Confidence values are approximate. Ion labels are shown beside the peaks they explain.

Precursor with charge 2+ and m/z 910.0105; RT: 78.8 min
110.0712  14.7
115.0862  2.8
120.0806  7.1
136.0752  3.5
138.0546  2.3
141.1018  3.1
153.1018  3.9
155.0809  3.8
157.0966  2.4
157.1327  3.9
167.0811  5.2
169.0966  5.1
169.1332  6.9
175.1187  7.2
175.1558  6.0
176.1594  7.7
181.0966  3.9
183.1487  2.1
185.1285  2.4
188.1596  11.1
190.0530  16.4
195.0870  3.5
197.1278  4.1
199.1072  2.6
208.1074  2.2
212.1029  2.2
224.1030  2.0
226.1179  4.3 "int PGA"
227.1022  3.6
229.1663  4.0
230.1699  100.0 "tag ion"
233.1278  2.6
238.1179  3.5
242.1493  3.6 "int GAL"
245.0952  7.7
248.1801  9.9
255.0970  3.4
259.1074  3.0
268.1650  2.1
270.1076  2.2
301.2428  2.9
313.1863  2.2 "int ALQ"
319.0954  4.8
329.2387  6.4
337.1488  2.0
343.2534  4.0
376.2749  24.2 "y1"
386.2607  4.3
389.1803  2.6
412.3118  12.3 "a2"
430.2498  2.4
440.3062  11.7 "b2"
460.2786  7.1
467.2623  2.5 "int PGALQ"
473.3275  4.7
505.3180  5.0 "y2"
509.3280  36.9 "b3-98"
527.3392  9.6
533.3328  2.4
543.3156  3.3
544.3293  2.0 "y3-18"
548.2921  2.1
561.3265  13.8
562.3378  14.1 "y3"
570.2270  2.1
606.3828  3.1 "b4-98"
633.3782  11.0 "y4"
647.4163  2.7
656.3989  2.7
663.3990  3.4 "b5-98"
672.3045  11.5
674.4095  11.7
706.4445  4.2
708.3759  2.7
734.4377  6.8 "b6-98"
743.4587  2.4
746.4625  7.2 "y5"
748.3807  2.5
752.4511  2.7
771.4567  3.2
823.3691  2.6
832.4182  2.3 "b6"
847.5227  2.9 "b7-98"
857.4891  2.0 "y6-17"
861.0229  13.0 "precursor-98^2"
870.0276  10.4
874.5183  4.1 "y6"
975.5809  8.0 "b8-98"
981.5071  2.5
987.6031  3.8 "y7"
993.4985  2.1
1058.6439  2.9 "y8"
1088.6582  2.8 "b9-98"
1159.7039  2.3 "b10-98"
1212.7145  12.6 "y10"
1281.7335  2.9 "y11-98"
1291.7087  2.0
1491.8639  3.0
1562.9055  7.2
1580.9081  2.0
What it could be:
#1 [+229.1629]-PLS[+79.9663]PGALQLAGEK[+229.1629] (confident, 99%)
Modified residues: a TMT 6/10/11-plex tag on the N-terminus, phosphorylation on S3 and a TMT 6/10/11-plex tag on K13; Elemental formula: C73[13C]8H138N17[15N]2O25P; Explained intensity: 48%; Organism: Homo sapiens

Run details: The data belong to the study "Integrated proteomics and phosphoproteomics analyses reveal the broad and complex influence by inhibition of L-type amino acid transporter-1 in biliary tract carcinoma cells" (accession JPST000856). The sample was sourced from Homo sapiens. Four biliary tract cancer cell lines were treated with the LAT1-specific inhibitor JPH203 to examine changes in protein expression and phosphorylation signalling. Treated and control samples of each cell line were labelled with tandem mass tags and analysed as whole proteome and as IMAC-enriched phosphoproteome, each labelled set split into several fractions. The sample: strain: KKU-213; material: biliary tract cancer cells; extract: IMAC phosphopeptide enrichment. Protease for the digest: trypsin. Note that the instrument was Q Exactive.